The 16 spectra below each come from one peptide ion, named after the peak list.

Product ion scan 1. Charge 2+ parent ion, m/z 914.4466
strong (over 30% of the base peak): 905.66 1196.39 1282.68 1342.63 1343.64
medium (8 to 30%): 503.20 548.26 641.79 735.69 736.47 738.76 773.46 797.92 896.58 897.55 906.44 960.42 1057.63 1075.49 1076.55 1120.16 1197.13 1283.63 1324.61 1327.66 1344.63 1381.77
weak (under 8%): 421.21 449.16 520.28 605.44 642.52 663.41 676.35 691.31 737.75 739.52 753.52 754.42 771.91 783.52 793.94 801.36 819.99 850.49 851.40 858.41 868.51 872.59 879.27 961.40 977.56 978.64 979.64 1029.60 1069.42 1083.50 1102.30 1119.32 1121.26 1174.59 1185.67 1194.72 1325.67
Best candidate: ELDKPAVDYEATMAFK
Confidence in the match: strong
Theoretical neutral mass: 1826.8761 Da
Assignments: y(8) (960.42), y(9) (1075.49), y(10) (1174.59), y(12) (1342.63), b(7) (753.52), b(8) (868.51), y(12)-H2O (1324.61), b(7)-NH3 (736.47), b(8)-H2O (850.49), precursor-H2O^2 (905.66), y(8)+i (961.40), y(9)+i (1076.55), y(12)+i (1343.64)

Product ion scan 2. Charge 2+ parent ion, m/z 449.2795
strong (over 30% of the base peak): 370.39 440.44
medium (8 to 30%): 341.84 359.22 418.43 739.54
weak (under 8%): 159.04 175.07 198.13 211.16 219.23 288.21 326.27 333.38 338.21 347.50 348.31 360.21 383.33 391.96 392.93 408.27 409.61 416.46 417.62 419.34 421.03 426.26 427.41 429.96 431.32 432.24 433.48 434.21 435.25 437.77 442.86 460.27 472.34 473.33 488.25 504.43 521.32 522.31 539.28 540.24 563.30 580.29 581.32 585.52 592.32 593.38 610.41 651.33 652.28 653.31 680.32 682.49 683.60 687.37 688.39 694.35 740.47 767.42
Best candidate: GTGPLLALR
Confidence in the match: very strong
Theoretical neutral mass: 896.5444 Da
Assignments: y(1) (175.07), y(2) (288.21), y(3) (359.22), y(4) (472.34), y(6) (682.49), y(6)^2 (341.84), y(7) (739.54), y(7)^2 (370.39), b(2) (159.04), b(6) (539.28), b(6)-H2O (521.32), b(7)-H2O (592.32), precursor-H2O^2 (440.44), y(3)+i (360.21), y(4)+i (473.33), b(6)-H2O+i (522.31), b(6)+i (540.24), b(7)-H2O+i (593.38), y(6)+i (683.60), y(7)+i (740.47)

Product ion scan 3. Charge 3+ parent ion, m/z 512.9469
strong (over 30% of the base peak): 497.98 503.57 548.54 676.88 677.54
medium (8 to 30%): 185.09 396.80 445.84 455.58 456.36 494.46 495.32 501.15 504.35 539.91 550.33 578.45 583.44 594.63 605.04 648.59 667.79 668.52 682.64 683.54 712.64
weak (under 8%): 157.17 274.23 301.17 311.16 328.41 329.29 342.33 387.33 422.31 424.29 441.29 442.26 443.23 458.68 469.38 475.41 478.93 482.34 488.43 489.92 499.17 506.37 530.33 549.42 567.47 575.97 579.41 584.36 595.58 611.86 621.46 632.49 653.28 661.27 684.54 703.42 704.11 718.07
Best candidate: KLSETEDLAYLVR
Confidence in the match: strong
Theoretical neutral mass: 1535.8195 Da
Assignments: y(2) (274.23), y(3) (387.33), y(4) (550.33), y(5) (621.46), y(8)^2 (489.92), y(10)^2 (605.04), y(11)^2 (648.59), b(9)^2 (494.46)

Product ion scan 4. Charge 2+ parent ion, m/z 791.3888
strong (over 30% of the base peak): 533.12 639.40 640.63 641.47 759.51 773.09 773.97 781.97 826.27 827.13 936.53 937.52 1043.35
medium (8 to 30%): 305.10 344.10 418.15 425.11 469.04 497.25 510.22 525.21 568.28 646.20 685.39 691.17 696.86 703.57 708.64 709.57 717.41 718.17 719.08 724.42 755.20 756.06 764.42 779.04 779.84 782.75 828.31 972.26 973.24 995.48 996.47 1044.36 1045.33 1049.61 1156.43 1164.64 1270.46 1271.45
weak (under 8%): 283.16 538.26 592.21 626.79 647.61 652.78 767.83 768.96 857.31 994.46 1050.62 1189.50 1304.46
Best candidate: [Acetyl]-M[Oxidation]DIDLPSLAAGQHR
Confidence in the match: very strong
Theoretical neutral mass: 1580.7617 Da
Assignments: y(4) (497.25), y(5) (568.28), y(6) (639.40), y(9) (936.53), y(9)^2 (469.04), y(10) (1049.61), y(11) (1164.64), y(13)^2 (696.86), b(2) (305.10), b(3) (418.15), b(4) (533.12), b(5) (646.20), precursor-H2O^2 (781.97), y(9)+i (937.52), y(10)+i (1050.62)

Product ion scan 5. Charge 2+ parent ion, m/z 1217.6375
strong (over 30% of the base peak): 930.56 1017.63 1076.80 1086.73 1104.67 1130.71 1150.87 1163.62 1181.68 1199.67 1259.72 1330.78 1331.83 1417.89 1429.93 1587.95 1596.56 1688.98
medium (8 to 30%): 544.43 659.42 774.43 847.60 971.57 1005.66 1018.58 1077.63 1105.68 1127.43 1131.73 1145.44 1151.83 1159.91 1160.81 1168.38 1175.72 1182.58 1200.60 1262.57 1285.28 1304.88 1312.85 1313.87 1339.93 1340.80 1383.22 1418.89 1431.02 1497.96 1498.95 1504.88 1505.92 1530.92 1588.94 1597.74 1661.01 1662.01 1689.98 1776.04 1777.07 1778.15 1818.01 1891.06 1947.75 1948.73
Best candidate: VKEFLETGTVAELSGVDDLAGVGK
Confidence in the match: very strong
Theoretical neutral mass: 2433.2639 Da
Assignments: y(6) (544.43), y(7) (659.42), y(8) (774.43), y(10) (930.56), y(11) (1017.63), y(12) (1130.71), y(13) (1259.72), y(14) (1330.78), y(15) (1429.93), y(16) (1530.92), y(17) (1587.95), y(18) (1688.98), y(19) (1818.01), y(23)^2 (1168.38), b(7) (847.60), b(9) (1005.66), b(10) (1104.67), b(11) (1175.72), b(12) (1304.88), b(13) (1417.89), b(14) (1504.88), b(16) (1661.01), b(17) (1776.04), b(18) (1891.06), y(14)-H2O (1312.85), b(10)-H2O (1086.73), y(11)+i (1018.58), b(10)+i (1105.68), y(12)+i (1131.73), y(14)-H2O+i (1313.87), y(14)+i (1331.83), b(13)+i (1418.89), y(15)+i (1431.02), b(14)+i (1505.92), y(17)+i (1588.94), b(16)+i (1662.01), y(18)+i (1689.98), b(17)+i (1777.07)

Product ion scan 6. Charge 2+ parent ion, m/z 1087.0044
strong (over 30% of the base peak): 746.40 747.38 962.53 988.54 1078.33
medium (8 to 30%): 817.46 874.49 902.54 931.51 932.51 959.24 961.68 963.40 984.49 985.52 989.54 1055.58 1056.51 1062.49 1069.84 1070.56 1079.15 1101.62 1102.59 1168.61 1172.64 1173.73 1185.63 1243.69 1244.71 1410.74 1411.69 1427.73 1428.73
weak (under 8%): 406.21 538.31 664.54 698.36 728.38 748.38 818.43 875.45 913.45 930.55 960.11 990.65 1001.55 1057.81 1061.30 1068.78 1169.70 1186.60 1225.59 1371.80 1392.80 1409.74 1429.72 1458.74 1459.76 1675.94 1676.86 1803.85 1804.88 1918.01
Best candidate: QQLGAGC[Carbamidomethyl]SQAALGGGAPGGEGSSR
Confidence in the match: very strong
Theoretical neutral mass: 2171.9978 Da
Assignments: y(4) (406.21), y(8) (746.40), y(9) (817.46), y(10) (874.49), y(11) (931.51), y(12) (988.54), y(13) (1101.62), y(14) (1172.64), y(15) (1243.69), y(16) (1371.80), y(17) (1458.74), y(19) (1675.94), y(21) (1803.85), y(22)^2 (959.24), b(9) (930.55), b(10) (1001.55), b(12) (1185.63), b(16) (1427.73), y(8)-H2O (728.38), b(6)-NH3 (538.31), b(7)-NH3 (698.36), b(10)-NH3 (984.49), b(11)-NH3 (1055.58), b(12)-NH3 (1168.61), b(16)-H2O (1409.74), b(16)-NH3 (1410.74), y(21)^2 or a(9) (902.54), precursor-H2O^2 (1078.33), y(8)+i (747.38), y(9)+i (818.43), y(10)+i (875.45), y(11)+i (932.51), b(10)-NH3+i (985.52), y(12)+i (989.54), b(11)-NH3+i (1056.51), y(13)+i (1102.59), b(12)-NH3+i (1169.70), y(14)+i (1173.73), b(12)+i (1186.60), y(15)+i (1244.71), b(16)-NH3+i (1411.69), b(16)+i (1428.73), y(17)+i (1459.76), y(19)+i (1676.86), y(21)+i (1804.88)

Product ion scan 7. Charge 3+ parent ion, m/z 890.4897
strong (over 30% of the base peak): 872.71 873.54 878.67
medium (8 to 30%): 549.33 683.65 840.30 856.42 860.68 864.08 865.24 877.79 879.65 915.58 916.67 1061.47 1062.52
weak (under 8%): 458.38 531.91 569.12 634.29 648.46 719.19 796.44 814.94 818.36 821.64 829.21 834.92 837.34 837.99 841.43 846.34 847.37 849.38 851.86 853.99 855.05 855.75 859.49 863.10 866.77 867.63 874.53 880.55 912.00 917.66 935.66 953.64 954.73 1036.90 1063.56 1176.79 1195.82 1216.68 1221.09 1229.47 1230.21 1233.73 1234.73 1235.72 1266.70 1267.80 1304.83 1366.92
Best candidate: VLGSSDPLALLAEVAGNFPGLVSSLSR
Confidence in the match: strong
Theoretical neutral mass: 2668.4436 Da
Assignments: y(5) (549.33), y(6) (648.46), y(8) (818.36), y(12) (1233.73), b(9) (840.30), b(10) (953.64), b(13) (1266.70), b(14)^2 (683.65), b(18)^2 (877.79), b(22)^2 (1061.47), y(9) or y(18)^2 (915.58), b(10)+i (954.73), y(12)+i (1234.73), b(13)+i (1267.80)

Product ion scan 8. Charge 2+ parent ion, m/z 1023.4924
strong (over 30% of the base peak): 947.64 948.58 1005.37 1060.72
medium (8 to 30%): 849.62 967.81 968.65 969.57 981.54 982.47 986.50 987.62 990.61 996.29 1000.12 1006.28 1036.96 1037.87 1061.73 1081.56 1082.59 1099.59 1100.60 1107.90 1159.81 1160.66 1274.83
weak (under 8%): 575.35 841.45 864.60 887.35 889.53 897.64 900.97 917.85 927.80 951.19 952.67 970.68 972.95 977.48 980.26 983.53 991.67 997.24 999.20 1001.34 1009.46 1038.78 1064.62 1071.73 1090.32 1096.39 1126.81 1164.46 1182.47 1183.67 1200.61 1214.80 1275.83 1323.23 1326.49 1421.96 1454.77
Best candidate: YSMENFDVLPFQTWLR
Confidence in the match: strong
Theoretical neutral mass: 2044.9717 Da
Assignments: y(4) (575.35), y(7) (947.64), y(8) (1060.72), y(9) (1159.81), y(10) (1274.83), y(11) (1421.96), b(7) (887.35), b(8) (986.50), b(9) (1099.59), b(8)-NH3 (969.57), b(9)-H2O (1081.56), b(9)-NH3 (1082.59), b(12)-NH3 (1454.77), y(7)+i (948.58), b(8)-NH3+i (970.68), b(8)+i (987.62), y(8)+i (1061.73), b(9)+i (1100.60), y(9)+i (1160.66), y(10)+i (1275.83)

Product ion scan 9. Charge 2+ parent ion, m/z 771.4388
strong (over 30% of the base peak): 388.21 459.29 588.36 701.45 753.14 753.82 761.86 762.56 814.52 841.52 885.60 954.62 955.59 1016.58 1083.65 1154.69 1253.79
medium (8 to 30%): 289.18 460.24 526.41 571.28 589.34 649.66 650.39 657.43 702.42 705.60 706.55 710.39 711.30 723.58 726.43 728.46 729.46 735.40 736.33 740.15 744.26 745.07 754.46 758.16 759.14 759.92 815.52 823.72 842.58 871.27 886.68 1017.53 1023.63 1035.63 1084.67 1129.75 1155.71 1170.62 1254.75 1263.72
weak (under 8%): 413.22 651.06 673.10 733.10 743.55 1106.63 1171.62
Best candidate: EVLALMALLEAVNR
Confidence in the match: very strong
Theoretical neutral mass: 1540.8647 Da
Assignments: y(2) (289.18), y(3) (388.21), y(4) (459.29), y(5) (588.36), y(6) (701.45), y(7) (814.52), y(8) (885.60), y(9) (1016.58), y(10) (1129.75), b(4) (413.22), b(5) (526.41), b(6) (657.43), b(7) (728.46), b(8) (841.52), b(9) (954.62), b(10) (1083.65), b(11) (1154.69), b(12) (1253.79), y(5)-NH3 (571.28), b(7)-H2O (710.39), precursor-H2O^2 (762.56), y(4)+i (460.24), y(5)+i (589.34), y(6)+i (702.42), b(7)+i (729.46), y(7)+i (815.52), b(8)+i (842.58), y(8)+i (886.68), b(9)+i (955.59), y(9)+i (1017.53), b(10)+i (1084.67), b(11)+i (1155.71), b(12)+i (1254.75)

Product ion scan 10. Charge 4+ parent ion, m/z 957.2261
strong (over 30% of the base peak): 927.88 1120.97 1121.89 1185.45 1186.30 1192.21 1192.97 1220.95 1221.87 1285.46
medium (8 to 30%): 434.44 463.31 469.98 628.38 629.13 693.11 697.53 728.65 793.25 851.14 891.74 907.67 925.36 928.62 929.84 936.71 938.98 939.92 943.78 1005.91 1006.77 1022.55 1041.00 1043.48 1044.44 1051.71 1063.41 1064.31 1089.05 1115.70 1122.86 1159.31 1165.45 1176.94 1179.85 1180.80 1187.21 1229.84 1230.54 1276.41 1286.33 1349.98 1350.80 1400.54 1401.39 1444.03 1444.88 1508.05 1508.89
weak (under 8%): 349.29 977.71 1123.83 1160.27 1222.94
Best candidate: HLVIPHLGASTEEAEDNSAAM[Oxidation]AADTVKDFLETGTIR
Confidence in the match: strong
Theoretical neutral mass: 3824.8527 Da
Assignments: y(8) (936.71), y(9) (1051.71), y(10) (1179.85), y(17)^2 (927.88), y(25)^2 (1350.80), y(34)^3 (1192.97), y(35)^3 (1230.54), b(4) (463.31), b(6) (697.53), b(6)^2 (349.29), b(8)^2 (434.44), b(9)^2 (469.98), b(12)^2 (628.38), b(13)^2 (693.11), b(14)^2 (728.65), b(15)^2 (793.25), b(17)^2 (907.67), b(19)-H2O^2 (977.71), y(21)^2 or y(32)^3 (1121.89)

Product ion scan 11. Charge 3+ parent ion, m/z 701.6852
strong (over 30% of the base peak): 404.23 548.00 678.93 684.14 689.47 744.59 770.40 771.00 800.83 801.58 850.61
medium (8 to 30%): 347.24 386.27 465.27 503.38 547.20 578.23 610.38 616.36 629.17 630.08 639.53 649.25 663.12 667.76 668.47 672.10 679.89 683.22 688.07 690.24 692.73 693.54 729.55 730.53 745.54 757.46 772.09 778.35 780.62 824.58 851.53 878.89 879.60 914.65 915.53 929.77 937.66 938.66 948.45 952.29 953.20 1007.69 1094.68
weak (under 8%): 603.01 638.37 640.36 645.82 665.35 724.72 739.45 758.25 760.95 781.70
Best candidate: MPGGMGAGPTGMETVLLVGTAR
Confidence in the match: strong
Theoretical neutral mass: 2102.0323 Da
Assignments: y(3) (347.24), y(4) (404.23), y(5) (503.38), y(6) (616.36), y(7) (729.55), b(11) (914.65), b(14)^2 (638.37), b(15)^2 (688.07), b(16)^2 (744.59), b(17)^2 (800.83), b(18)^2 (850.61), y(4)-H2O (386.27), y(13)-H2O^2 (665.35), b(15)-H2O^2 (678.93), y(9) or b(20)^2 (929.77), y(7)+i (730.53), b(11)+i (915.53)

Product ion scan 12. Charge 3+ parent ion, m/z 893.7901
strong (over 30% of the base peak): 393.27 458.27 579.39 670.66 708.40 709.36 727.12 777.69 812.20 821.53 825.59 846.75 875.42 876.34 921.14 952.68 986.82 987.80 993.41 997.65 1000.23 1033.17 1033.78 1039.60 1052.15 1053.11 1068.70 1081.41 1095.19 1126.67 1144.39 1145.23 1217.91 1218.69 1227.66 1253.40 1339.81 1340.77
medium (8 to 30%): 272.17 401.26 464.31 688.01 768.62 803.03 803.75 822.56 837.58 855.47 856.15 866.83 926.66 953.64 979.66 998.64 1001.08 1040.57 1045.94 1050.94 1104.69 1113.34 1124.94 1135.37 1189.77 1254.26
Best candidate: ELLVEQLTAADGVLTSSMLEDAFAR
Confidence in the match: very strong
Theoretical neutral mass: 2678.3473 Da
Assignments: y(3) (393.27), y(4) (464.31), y(5) (579.39), y(6) (708.40), y(7) (821.53), y(8) (952.68), y(9) (1039.60), y(10) (1126.67), y(11) (1227.66), y(21)^2 (1113.34), b(7) (825.59), b(8) (926.66), b(9) (997.65), b(10) (1068.70), b(13) (1339.81), b(13)^2 (670.66), b(14)^2 (727.12), b(15)^2 (777.69), b(19)^2 (986.82), b(22)^2 (1144.39), b(23)^2 (1217.91), b(24)^2 (1253.40), b(9)-H2O (979.66), b(15)-H2O^2 (768.62), b(16)-H2O^2 (812.20), b(17)-H2O^2 (855.47), b(18)-H2O^2 (921.14), b(22)-H2O^2 (1135.37), y(6)+i (709.36), y(7)+i (822.56), y(8)+i (953.64), b(9)+i (998.64), y(9)+i (1040.57)

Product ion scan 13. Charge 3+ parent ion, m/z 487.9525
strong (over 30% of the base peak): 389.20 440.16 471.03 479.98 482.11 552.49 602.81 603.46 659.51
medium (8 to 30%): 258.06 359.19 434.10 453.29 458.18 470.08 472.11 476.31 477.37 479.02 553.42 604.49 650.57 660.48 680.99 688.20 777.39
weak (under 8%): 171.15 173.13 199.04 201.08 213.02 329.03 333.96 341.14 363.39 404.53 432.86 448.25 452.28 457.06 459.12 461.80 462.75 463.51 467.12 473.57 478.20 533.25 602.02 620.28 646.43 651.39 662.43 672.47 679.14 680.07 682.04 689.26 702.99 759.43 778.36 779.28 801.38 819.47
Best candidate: SGLTYTIVRPGGLK
Confidence in the match: very strong
Theoretical neutral mass: 1460.8351 Da
Assignments: y(10)^2 (552.49), y(11)^2 (602.81), y(12)^2 (659.51), y(12)^3 (440.16), y(13)^2 (688.20), b(3) (258.06), b(4) (359.19), y(12)-H2O^2 (650.57), b(4)-H2O (341.14), y(9)^2 or y(5) (471.03), precursor-H2O^3 (482.11)

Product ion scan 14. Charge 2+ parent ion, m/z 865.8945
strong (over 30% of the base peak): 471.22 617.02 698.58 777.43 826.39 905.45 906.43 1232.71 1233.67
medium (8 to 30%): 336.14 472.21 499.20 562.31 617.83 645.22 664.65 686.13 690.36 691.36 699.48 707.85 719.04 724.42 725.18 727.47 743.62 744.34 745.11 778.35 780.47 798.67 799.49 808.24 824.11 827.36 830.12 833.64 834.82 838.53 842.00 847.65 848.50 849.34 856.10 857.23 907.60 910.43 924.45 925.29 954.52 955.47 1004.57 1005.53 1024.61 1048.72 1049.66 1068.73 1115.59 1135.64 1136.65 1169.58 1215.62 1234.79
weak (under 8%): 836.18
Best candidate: YGDYPMVQSQGQTTR
Confidence in the match: very strong
Theoretical neutral mass: 1729.7730 Da
Assignments: y(5) (562.31), y(6) (690.36), y(7) (777.43), y(8) (905.45), y(9) (1004.57), y(10) (1135.64), y(11) (1232.71), y(11)^2 (617.02), y(12)^2 (698.58), b(3) (336.14), b(4) (499.20), b(7) (826.39), b(8) (954.52), b(10) (1169.58), y(11)-NH3 (1215.62), a(4) (471.22), y(7)+i (778.35), b(7)+i (827.36), y(8)+i (906.43), b(8)+i (955.47), y(9)+i (1005.53), y(10)+i (1136.65), y(11)+i (1233.67)

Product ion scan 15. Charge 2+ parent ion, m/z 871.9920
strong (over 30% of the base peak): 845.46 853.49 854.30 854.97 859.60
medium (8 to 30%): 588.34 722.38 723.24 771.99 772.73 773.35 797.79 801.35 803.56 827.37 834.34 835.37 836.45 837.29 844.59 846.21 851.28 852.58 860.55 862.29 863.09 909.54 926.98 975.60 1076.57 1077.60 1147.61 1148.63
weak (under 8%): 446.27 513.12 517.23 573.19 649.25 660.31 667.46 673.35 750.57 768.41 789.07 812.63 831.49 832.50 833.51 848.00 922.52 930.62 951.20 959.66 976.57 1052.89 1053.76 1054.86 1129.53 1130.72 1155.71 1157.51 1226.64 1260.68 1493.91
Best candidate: LGALGALATTASQAATLGR
Confidence in the match: strong
Theoretical neutral mass: 1741.9686 Da
Assignments: y(4) (446.27), y(5) (517.23), y(6) (588.34), y(8) (803.56), y(10) (975.60), y(11) (1076.57), y(12) (1147.61), y(13) (1260.68), b(8) (667.46), b(9) (768.41), b(13) (1155.71), b(14) (1226.64), y(12)-H2O (1129.53), b(9)-H2O (750.57), b(11)-H2O (922.52), b(17)-H2O (1493.91), precursor-H2O^2 (863.09), y(10)+i (976.57), y(11)+i (1077.60), y(12)+i (1148.63)

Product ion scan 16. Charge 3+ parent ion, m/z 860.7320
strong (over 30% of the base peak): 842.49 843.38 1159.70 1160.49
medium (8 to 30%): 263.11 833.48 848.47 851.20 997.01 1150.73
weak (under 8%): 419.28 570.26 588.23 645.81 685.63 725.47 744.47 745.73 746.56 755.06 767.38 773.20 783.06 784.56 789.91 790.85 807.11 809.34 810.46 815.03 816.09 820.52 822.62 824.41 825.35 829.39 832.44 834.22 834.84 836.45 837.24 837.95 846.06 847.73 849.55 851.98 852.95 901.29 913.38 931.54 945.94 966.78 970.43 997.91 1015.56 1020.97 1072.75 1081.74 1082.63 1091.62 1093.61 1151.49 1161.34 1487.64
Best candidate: SGWGTVPAAC[Carbamidomethyl]GSADAVGVQC[Carbamidomethyl]VMRPF
Confidence in the match: strong
Theoretical neutral mass: 2579.1719 Da
Assignments: y(2) (263.11), y(3) (419.28), y(9) (1093.61), y(13)^2 (725.47), y(19)^2 (997.01), b(6) (588.23), b(16) (1487.64), b(16)^2 (744.47), b(18)^2 (822.62), b(23)^2 (1159.70), b(6)-H2O (570.26), b(23)-H2O^2 (1150.73)

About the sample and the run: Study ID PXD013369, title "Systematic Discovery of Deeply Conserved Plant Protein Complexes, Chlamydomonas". Sample from Chlamydomonas reinhardtii. Proteins were cut into peptides with trypsin. Low-resolution MS/MS; allow 0.5 m/z on fragment masses.